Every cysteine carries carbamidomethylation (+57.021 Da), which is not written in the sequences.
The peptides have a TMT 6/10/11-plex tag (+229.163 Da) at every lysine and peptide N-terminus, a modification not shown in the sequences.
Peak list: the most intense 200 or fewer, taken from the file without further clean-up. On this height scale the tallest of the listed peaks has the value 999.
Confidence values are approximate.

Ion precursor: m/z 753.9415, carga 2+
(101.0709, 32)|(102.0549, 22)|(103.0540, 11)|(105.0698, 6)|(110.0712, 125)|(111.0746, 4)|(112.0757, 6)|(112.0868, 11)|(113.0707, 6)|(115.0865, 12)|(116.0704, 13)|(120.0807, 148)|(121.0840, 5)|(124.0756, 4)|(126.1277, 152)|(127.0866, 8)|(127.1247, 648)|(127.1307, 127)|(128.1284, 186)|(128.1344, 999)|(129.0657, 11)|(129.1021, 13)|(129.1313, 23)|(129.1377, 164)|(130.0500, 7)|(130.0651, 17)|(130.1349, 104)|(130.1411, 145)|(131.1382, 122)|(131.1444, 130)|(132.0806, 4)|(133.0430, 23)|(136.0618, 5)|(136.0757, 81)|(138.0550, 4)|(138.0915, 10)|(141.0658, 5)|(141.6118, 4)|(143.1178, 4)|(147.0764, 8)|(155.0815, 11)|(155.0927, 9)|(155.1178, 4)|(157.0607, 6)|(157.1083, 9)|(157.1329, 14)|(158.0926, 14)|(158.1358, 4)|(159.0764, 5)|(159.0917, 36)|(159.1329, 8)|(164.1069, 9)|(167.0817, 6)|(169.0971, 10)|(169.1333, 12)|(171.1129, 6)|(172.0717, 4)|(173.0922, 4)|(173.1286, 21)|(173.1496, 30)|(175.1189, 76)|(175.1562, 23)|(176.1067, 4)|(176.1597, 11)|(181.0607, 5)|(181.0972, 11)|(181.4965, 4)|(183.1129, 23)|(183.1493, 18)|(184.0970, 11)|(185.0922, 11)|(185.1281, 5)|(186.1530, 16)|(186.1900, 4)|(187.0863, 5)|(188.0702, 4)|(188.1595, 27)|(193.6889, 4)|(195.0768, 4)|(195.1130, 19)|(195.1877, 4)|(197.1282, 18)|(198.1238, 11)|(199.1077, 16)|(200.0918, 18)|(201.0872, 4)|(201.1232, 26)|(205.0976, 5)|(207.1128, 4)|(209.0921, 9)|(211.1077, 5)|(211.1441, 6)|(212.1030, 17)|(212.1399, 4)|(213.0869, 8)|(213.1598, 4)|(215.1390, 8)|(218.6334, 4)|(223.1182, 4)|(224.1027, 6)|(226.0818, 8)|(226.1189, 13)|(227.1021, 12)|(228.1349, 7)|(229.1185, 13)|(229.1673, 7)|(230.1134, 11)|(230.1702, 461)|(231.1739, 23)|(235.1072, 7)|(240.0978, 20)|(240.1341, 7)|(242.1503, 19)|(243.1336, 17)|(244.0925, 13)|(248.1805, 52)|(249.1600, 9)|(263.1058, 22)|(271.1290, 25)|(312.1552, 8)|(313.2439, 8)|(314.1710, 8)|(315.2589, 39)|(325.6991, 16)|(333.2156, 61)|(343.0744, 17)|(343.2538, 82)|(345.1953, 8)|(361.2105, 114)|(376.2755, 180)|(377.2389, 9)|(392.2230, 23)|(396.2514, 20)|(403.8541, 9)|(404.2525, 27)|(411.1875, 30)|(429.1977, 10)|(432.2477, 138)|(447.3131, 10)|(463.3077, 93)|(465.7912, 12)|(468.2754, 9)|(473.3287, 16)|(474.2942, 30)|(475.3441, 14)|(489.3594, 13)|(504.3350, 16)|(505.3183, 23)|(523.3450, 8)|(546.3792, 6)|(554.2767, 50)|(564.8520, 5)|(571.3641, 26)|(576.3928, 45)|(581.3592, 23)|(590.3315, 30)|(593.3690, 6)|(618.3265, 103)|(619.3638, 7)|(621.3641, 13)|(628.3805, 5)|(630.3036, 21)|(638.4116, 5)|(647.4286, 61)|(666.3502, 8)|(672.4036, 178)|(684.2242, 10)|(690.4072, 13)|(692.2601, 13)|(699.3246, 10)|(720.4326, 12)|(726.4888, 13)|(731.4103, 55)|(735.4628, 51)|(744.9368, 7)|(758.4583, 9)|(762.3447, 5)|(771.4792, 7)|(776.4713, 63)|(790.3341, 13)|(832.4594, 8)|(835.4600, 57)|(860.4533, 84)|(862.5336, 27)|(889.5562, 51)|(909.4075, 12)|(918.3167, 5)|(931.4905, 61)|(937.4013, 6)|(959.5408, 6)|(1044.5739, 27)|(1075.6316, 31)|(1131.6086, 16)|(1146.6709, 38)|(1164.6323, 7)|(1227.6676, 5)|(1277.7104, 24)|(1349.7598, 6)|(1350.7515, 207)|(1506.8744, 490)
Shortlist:
1. MAWLEALSK: 99%
Modified residues: only the fixed ones | Calculated mass: 1505.8682 Da | Precursor error: +0.2 ppm | Share of listed intensity explained: 65% | Cleavages seen: 8 of 8 | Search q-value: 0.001 | Taxon: Homo sapiens | Measured neutral mass: 1505.868 Da | Specificity: one end was not made by the enzyme | Order not fixed by the main ion series: none
Interpreted peaks: 128.1344 -> reporter ion | 127.1247 -> reporter ion | 1506.8744 -> prec | 230.1702 -> cleaved tag | 128.1284 -> reporter ion | 376.2755 -> y(1) | 129.1377 -> reporter ion | 126.1277 -> reporter ion | 130.1411 -> reporter ion | 432.2477 -> b(2) | 131.1444 -> reporter ion | 127.1307 -> reporter ion | 131.1382 -> reporter ion | 361.2105 -> b(1) | 130.1349 -> reporter ion | 618.3265 -> b(3) | 463.3077 -> y(2) | 860.4533 -> b(5) | 776.4713 -> y(5) | 931.4905 -> b(6) | 647.4286 -> y(4) | 333.2156 -> a(1) | 731.4103 -> b(4) | 889.5562 -> y(6) | 576.3928 -> y(3) | 1146.6709 -> y(8) | 159.0917 -> immonium W | 1075.6316 -> y(7) | 590.3315 -> a(3) | 1044.5739 -> b(7) | 404.2525 -> a(2) | 231.1739 -> cleaved tag isotope | 129.1313 -> reporter ion | 102.0549 -> immonium E | 1131.6086 -> b(8) | 758.4583 -> y(5)-H2O | 832.4594 -> a(5) | 314.1710 -> int. LEA | 744.9368 -> prec-H2O²⁺

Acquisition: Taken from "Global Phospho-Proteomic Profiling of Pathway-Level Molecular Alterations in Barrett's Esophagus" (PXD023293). Species of origin: Homo sapiens. The sample: material: esophageal biopsy; multiplexed: Barrett's esophagus, paired adjacent normal and non-Barrett's control biopsies. Enzyme: trypsin. Instrument | Q Exactive HF-X. Processing: isotope clusters collapsed and converted to charge 1; other peaks left as measured.